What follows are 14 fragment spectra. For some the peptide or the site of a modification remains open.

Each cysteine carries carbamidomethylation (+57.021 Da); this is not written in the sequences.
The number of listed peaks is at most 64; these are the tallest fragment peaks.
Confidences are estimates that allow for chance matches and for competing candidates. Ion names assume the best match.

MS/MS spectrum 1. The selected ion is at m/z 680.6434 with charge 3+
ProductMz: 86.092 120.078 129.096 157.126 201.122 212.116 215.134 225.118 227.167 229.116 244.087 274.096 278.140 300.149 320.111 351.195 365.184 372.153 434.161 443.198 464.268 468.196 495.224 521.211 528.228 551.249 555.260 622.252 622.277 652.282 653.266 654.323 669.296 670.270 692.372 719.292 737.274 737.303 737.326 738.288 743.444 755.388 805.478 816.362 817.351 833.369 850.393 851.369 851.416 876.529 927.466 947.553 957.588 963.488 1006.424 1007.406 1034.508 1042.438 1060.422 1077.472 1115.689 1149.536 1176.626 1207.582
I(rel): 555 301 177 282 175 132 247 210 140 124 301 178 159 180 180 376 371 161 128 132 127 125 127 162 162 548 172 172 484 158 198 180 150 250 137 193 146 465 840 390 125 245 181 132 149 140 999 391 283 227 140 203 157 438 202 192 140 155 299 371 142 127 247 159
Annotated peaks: 365.184 y_3 +SMK, 551.249 y_5 +GE, 622.277 y_6 +A, 737.303 y_7 +D, 850.393 y_8 +L, 963.488 y_9 +L, 1034.508 y_10 +A, 1149.536 y_11 +D, 300.149 b_3 +ELG, 1006.424 b_10, 719.292 y_7-H2O, 833.369 y_8-NH3, 225.118 b_2-H2O, 669.296 b_7-H2O, 670.270 b_7-NH3, 816.362 b_8-H2O, 817.351 b_8-NH3, 1060.422 b_11-NH3, 215.134 a_2, 120.078 immonium F
Plausible peptides: {"ELGGESNFGDALLDAGESMK": "high"}
Chemical formula: C85H134N22O34S; Theoretical neutral mass: 2038.9154 Da; Organism: Homo sapiens

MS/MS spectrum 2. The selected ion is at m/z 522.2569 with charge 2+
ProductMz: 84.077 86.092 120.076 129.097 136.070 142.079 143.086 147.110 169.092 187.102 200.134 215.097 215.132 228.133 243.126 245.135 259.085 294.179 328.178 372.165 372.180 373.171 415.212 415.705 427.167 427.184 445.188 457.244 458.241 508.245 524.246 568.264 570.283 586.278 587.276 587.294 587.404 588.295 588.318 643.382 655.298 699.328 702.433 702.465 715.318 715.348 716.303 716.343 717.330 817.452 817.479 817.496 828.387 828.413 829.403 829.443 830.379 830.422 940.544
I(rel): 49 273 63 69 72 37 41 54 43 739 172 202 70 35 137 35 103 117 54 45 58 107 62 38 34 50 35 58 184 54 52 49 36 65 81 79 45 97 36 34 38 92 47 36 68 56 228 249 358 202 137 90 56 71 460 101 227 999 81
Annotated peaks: 457.244 y_3 +FYK, 586.278 y_4 +E, 458.241 b_4, 587.276 b_5 +E, 716.343 b_6-H2O, 717.330 b_6-NH3
Plausible peptides: {"KNTNEFYK": "very low", "DVIEEYFK as its M+1 isotope": "very low"}
The evidence is split between these peptides.

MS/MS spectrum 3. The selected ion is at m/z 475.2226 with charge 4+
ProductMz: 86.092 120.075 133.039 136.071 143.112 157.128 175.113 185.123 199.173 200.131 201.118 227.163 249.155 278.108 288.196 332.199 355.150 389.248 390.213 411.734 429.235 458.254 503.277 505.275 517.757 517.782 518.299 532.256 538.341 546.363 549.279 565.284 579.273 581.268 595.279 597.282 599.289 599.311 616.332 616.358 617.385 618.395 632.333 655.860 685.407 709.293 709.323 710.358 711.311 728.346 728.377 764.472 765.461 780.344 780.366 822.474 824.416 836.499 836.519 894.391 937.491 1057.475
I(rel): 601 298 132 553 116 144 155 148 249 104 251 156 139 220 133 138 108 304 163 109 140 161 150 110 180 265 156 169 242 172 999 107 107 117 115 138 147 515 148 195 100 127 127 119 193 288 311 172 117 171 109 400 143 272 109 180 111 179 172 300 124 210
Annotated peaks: 389.248 y_3 +TLR, 549.279 y_4 +C, 709.323 y_5 +C, 780.344 y_6 +A, 894.391 y_7 +N, 1057.475 y_8 +Y, 429.235 b_4, 728.346 b_7 +GQN, 532.256 y_4-NH3, 597.282 b_6-NH3, 710.358 b_7-H2O, 824.416 b_8-NH3
Plausible peptides: {"LSLDGQNIYNACCTLR": "very high"}
Chemical formula: C78H128N24O27S2; Theoretical neutral mass: 1896.8822 Da; Organism: Homo sapiens

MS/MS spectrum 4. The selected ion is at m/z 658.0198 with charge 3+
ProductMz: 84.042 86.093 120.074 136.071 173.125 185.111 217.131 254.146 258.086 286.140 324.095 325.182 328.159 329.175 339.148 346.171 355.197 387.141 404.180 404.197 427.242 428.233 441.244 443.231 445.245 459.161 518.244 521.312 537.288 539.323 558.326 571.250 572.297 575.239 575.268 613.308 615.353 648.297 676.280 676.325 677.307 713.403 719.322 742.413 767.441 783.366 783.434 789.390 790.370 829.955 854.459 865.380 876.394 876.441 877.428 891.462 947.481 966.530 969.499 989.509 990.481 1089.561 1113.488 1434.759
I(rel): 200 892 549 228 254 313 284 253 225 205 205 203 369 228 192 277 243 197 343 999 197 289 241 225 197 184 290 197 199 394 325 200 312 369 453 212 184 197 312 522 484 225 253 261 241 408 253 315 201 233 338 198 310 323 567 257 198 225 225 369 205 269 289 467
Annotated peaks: 404.197 y_3 +PCK, 518.244 y_4 +N, 575.268 y_5 +G, 789.390 y_7 +LT, 876.441 y_8 +S, 989.509 y_9 +L, 539.323 b_6, 783.434 b_8 +PF, 254.146 b_3-H2O, 325.182 b_4-H2O, 521.312 b_6-H2O, 355.197 int SAPV, 445.245 int VPFT
Plausible peptides: {"LASAPVPFTVLSLTGNPCK": "high"}
Chemical formula: C89H146N22O26S; Theoretical neutral mass: 1971.0499 Da; Organism: Homo sapiens

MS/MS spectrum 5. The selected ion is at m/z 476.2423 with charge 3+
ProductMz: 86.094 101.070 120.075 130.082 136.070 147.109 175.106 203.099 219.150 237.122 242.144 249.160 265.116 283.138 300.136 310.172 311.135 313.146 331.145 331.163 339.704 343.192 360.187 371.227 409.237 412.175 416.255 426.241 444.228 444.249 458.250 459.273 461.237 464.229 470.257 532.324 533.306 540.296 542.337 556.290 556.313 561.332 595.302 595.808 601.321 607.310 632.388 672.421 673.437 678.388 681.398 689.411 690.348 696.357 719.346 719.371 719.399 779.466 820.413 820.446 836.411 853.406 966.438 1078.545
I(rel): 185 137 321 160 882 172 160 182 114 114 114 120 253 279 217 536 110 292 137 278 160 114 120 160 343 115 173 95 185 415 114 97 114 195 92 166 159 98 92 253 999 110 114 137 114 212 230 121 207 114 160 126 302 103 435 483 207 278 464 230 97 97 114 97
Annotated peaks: 147.109 y_1 +K, 310.172 y_2 +Y, 409.237 y_3 +V, 556.313 y_4 +F, 719.371 y_5 +Y, 360.187 y_5^2+, 820.413 y_6 +T, 203.099 b_2 +TT, 331.163 b_3 +Q, 444.249 b_4 +I, 607.310 b_5 +Y, 966.438 y_7-NH3, 1078.545 y_8-H2O, 313.146 b_3-H2O, 426.241 b_4-H2O, 690.348 b_6-H2O, 853.406 b_7-H2O, 175.106 a_2, 343.192 int TQI, 86.094 immonium L/I, 101.070 immonium Q
Plausible peptides: {"TTQIYTYFVYK": "very high"}
Chemical formula: C70H99N13O19; Theoretical neutral mass: 1425.7180 Da; Organism: Homo sapiens

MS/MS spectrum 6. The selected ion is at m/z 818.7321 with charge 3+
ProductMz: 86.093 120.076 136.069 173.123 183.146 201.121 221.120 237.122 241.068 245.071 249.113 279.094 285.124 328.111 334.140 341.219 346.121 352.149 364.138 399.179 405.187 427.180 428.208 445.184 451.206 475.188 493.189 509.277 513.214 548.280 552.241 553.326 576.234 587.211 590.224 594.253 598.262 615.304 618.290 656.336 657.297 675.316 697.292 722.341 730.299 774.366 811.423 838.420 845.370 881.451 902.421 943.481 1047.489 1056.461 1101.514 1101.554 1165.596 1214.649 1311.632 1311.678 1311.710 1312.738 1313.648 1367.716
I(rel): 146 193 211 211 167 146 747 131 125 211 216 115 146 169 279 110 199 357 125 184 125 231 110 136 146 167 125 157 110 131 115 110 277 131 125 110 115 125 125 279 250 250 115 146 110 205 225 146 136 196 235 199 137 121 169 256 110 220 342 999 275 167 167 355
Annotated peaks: 675.316 y_5, 774.366 y_6 +V, 902.421 y_7 +Q, 1101.514 y_9 +AQ, 1311.678 y_11 +PL, 656.336 y_11^2+, 881.451 y_15^2+, 493.189 b_4, 657.297 y_5-H2O, 475.188 b_4-H2O, 576.234 b_5-H2O, 328.111 int DET-H2O, 334.140 int STY-H2O, 346.121 int DET, 352.149 int STY
Plausible peptides: {"TFDETVSTYVPLAQQVEDFHK": "high"}
Chemical formula: C111H164N26O37; Theoretical neutral mass: 2453.1751 Da; Organism: Homo sapiens

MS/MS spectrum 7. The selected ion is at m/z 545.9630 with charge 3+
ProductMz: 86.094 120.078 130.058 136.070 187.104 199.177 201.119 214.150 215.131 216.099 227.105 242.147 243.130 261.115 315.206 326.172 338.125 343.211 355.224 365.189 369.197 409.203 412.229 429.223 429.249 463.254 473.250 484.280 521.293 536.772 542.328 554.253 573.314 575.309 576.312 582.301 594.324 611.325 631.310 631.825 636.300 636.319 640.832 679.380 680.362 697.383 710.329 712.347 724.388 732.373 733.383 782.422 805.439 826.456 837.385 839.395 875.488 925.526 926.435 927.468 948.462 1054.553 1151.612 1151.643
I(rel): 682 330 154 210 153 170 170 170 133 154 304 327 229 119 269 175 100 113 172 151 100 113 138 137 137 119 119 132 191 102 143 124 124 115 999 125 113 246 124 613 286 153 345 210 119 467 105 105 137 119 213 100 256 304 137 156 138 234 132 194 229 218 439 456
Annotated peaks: 315.206 y_3 +PAK, 429.249 y_4 +N, 215.131 y_4^2+, 542.328 y_5 +L, 679.380 y_6 +H, 826.456 y_7 +F, 925.526 y_8 +V, 1054.553 y_9 +E, 1151.612 y_10 +P, 576.312 y_10^2+, 640.832 y_11^2+ +E, 697.383 y_12^2+ +L, 782.422 y_14^2+ +GL, 242.147 b_3 +AGL, 484.280 b_5 +LE, 631.825 y_11-H2O^2+, 326.172 int PEV, 365.189 int HLN, 86.094 immonium L/I, 120.078 immonium F
Plausible peptides: {"AGLLEPEVFHLNPAK as its M+1 isotope": "high"}
Chemical formula: C76H119N19O21; Theoretical neutral mass: 1633.8828 Da

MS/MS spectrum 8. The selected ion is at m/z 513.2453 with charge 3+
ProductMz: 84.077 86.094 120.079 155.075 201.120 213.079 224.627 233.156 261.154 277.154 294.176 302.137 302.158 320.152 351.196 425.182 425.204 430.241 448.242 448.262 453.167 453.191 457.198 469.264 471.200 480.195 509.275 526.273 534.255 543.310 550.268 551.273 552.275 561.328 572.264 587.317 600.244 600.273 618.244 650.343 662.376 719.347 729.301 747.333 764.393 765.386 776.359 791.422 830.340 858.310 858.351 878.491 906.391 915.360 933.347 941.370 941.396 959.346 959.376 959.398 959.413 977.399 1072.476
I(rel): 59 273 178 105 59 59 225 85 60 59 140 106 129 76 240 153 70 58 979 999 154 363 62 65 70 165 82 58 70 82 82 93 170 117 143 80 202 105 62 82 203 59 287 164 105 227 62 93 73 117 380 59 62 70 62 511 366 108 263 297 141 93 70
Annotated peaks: 294.176 y_2 +FK, 351.196 y_3 +G, 448.262 y_4 +P, 224.627 y_4^2+, 561.328 y_5 +L, 662.376 y_6 +T, 791.422 y_7 +E, 471.200 b_4, 977.399 b_8, 277.154 y_2-NH3, 430.241 y_4-H2O, 453.191 b_4-H2O, 600.244 b_5-H2O, 729.301 b_6-H2O, 858.351 b_7-H2O, 959.398 b_8-H2O, 480.195 b_8-H2O^2+, 1072.476 b_9-H2O, 86.094 immonium L/I, 120.079 immonium F
Plausible peptides: {"EGFHFEETLPGFK": "very high"}
Chemical formula: C73H100N16O21; Theoretical neutral mass: 1536.7249 Da; Organism: Homo sapiens

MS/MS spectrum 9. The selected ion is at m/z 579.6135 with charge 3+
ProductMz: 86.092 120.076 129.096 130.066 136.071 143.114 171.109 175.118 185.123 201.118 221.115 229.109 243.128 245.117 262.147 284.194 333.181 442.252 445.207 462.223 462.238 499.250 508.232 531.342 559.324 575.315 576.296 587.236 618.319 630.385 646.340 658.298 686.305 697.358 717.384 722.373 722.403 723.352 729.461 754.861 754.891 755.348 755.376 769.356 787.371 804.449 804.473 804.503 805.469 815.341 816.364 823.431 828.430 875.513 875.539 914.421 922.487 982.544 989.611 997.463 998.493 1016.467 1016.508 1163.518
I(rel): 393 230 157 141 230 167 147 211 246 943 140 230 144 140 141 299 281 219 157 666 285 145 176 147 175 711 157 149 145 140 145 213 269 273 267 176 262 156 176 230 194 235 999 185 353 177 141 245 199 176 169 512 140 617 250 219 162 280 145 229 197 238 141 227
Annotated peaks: 175.118 y_1 +R, 262.147 y_2 +S, 333.181 y_3 +A, 462.223 y_4 +E, 575.315 y_5 +L, 722.373 y_6 +F, 823.431 y_7 +T, 922.487 y_8 +V, 697.358 y_12^2+, 754.861 y_13^2+ +D, 686.305 b_6, 815.341 b_7 +E, 914.421 b_8 +V, 508.232 b_9^2+ +T, 245.117 y_2-NH3, 445.207 y_4-NH3, 997.463 b_9-H2O, 201.118 a_2
Plausible peptides: {"DLDADREVTFLEASR": "very high"}
Chemical formula: C73H117N21O28; Theoretical neutral mass: 1735.8377 Da; Organism: Homo sapiens

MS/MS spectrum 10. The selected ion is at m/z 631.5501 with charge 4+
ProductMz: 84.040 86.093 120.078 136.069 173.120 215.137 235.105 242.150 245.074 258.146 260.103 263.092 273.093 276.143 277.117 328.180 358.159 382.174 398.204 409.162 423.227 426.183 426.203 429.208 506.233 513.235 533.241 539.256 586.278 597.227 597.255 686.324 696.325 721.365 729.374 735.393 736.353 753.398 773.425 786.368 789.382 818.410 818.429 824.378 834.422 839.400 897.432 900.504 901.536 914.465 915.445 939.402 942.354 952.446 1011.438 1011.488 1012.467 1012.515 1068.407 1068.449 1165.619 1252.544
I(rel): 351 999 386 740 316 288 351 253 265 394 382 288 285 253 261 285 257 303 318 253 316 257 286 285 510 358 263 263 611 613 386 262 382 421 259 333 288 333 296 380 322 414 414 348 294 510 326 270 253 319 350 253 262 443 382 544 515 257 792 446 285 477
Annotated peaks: 423.227 y_3 +FEK, 586.278 y_4 +Y, 1011.488 y_8, 506.233 y_8^2+, 914.465 y_15^2+, 597.255 b_5, 696.325 b_6 +V, 824.378 b_7 +Q, 939.402 b_8 +D, 1068.449 b_9 +E, 1252.544 b_11 +IA, 258.146 y_2-H2O, 426.203 int PNDV, 539.256 int VYFE, 120.078 immonium F
Plausible peptides: {"HACVEVQDEIAFIPNDVYFEK": "high"}
Chemical formula: C114H167N27O36S; Theoretical neutral mass: 2522.1788 Da; Organism: Homo sapiens

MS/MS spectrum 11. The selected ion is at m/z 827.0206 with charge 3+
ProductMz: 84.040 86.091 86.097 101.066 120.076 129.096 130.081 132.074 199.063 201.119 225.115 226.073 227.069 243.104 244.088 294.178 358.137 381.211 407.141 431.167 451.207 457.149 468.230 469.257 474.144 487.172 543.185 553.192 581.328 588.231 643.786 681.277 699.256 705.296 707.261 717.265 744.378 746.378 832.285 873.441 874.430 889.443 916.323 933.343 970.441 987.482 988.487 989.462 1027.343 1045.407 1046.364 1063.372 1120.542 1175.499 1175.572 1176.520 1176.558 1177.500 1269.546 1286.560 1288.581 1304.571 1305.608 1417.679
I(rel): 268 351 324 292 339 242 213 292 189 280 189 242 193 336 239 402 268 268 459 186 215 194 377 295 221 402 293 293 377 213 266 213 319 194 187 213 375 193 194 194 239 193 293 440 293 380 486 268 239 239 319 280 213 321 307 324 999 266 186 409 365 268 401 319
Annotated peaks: 294.178 y_2 +FK, 381.211 y_3 +S, 581.328 y_5 +LS, 873.441 y_7 +EY, 987.482 y_8 +N, 243.104 b_2 +NQ, 358.137 b_3 +D, 487.172 b_4 +E, 588.231 b_5 +T, 717.265 b_6 +E, 832.285 b_7 +D, 933.343 b_8 +T, 970.441 y_8-NH3, 1286.560 y_11-NH3, 643.786 y_11-NH3^2+, 699.256 b_6-H2O, 916.323 b_8-NH3, 431.167 int QGMN, 86.097 immonium L/I, 988.487 y_8 iso1
Plausible peptides: {"NQDETEDTELQGMNEYLSSFK as its M+1 isotope": "high"}
Chemical formula: C103H156N26O43S; Theoretical neutral mass: 2477.0540 Da

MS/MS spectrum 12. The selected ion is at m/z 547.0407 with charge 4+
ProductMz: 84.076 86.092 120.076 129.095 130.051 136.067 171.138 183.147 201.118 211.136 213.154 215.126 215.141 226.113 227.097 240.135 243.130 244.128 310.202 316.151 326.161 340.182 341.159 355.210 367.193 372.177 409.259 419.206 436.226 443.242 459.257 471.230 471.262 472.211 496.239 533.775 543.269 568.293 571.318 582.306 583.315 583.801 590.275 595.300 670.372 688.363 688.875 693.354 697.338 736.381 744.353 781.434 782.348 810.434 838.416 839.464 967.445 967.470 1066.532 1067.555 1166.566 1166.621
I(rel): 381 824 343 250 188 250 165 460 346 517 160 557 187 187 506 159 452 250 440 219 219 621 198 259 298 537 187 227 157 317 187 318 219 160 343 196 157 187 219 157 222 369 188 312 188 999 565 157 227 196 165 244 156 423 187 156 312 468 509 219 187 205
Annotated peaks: 367.193 y_3 +GYK, 496.239 y_4 +E, 595.300 y_5 +V, 838.416 y_7 +DK, 967.470 y_8 +E, 1066.532 y_9 +V, 533.775 y_9^2+, 583.315 y_10^2+ +V, 459.257 y_12^3+ +PL, 243.130 b_2 +IE, 372.177 b_3 +E, 568.293 b_5 +VP, 697.338 b_6 +E, 810.434 b_7 +L, 215.141 a_2, 340.182 int PEL
Plausible peptides: {"IEEVPELPLVVEDKVEGYK": "very high"}
Chemical formula: C100H161N21O33; Theoretical neutral mass: 2184.1566 Da; Organism: Homo sapiens

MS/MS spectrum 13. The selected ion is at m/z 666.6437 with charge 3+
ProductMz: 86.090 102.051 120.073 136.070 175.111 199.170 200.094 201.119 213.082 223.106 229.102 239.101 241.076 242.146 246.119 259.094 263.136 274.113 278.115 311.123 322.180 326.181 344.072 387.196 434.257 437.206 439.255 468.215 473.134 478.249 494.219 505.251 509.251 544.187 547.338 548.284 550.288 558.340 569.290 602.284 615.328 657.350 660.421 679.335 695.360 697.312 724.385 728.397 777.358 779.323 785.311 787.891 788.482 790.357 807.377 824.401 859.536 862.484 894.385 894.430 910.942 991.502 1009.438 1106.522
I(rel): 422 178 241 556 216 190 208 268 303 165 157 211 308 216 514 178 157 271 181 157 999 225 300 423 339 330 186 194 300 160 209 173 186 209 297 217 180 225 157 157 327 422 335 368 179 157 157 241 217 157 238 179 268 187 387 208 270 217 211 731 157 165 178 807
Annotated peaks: 322.180 y_2 +FR, 437.206 y_3 +D, 550.288 y_4 +L, 679.335 y_5 +E, 807.377 y_6 +Q, 894.430 y_7 +S, 1009.438 y_8 +D, 1106.522 y_9 +P, 387.196 b_3 +CLL, 615.328 b_5 +ID, 790.357 y_6-NH3, 910.942 y_15-NH3^2+
Plausible peptides: {"CLLIDYNPDSQELDFR": "high"}
Chemical formula: C87H132N22O30S; Theoretical neutral mass: 1996.9200 Da; Organism: Homo sapiens

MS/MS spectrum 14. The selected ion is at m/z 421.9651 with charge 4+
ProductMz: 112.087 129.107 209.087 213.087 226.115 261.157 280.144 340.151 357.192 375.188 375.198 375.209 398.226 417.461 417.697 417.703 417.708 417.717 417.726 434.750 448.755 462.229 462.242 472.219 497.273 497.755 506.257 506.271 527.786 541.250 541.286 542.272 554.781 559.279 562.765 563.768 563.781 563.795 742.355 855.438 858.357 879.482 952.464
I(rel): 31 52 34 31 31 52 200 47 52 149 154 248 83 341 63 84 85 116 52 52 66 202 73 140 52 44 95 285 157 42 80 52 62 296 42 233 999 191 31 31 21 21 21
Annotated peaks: 261.157 y_2 +NK, 375.198 y_4 +GG, 462.229 y_5 +S, 559.279 y_6 +P, 280.144 y_6^2+, 398.226 b_7^2+, 448.755 b_8^2+ +T, 506.271 b_9^2+ +D, 563.781 b_10^2+ +D, 879.482 b_8-NH3, 497.755 b_9-NH3^2+, 554.781 b_10-H2O^2+, 417.461 parent-H2O^4+, 417.708 parent-NH3^4+, 213.087 int DP, 112.087 immonium R-NH3
Plausible peptides: {"RITRPGNTDDPSGGNK": "high"}
Chemical formula: C67H113N25O26; Theoretical neutral mass: 1683.8289 Da; Organism: Homo sapiens

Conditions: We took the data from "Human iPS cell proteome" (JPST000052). Organism(s): Homo sapiens. Proteome profiling of a human induced pluripotent stem cell line by one-shot nano LC-MS/MS using meter-scale monolithic silica capillary columns. The study assesses the depth and speed of single-run proteome analysis rather than comparing biological conditions. Tryptic digest of iPS cell lysate analysed by one-shot nano LC-MS/MS on meter-scale monolithic silica capillary columns with a TripleTOF 5600. The protease here was trypsin. Measurements were performed with TripleTOF 5600 as the instrument.